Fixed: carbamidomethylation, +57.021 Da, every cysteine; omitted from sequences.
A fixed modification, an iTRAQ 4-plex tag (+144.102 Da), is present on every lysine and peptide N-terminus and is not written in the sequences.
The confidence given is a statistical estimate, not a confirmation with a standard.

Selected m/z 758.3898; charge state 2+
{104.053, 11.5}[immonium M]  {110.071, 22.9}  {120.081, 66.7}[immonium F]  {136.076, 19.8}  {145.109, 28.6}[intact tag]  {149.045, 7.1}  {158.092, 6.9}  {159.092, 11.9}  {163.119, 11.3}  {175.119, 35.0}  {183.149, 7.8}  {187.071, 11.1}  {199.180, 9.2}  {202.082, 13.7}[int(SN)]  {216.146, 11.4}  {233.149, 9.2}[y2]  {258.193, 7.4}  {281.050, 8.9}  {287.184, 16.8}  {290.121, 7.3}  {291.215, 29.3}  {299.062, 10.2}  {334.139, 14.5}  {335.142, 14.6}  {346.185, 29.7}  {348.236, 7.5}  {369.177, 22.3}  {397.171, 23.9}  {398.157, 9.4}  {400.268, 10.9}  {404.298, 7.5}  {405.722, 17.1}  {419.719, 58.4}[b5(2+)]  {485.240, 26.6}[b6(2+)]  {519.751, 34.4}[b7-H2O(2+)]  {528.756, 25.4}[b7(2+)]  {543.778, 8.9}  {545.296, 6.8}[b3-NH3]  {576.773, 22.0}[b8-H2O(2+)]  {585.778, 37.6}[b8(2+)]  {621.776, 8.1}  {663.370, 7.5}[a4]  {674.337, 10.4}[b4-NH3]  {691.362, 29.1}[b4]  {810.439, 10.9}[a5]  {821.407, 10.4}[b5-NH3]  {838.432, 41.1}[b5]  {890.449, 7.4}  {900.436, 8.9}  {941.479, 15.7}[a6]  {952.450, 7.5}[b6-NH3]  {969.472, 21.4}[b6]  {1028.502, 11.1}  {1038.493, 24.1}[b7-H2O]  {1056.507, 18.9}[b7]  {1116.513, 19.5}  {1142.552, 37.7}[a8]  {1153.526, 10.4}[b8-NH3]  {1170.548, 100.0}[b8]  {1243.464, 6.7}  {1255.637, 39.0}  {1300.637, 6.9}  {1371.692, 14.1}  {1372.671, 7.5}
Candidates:
  RFNEFMSNILT (very strong)
PTMs: only the fixed ones
Monoisotopic mass: 1514.7673 Da
Mass error: -1.5 ppm
Bond coverage: 6 of 10
Source protein: Phosphatidylinositol 5-phosphate 4-kinase type-2 beta (Pip4k2b, Q80XI4)
Position in protein: 406-416
Organism: Mus musculus

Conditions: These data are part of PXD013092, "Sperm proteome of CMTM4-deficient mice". The specimen is from Mus musculus. Sample details: material: sperm; itraq mix: Cmtm4 knockout and wild type. The proteins were cleaved with trypsin. Measured on Q Exactive.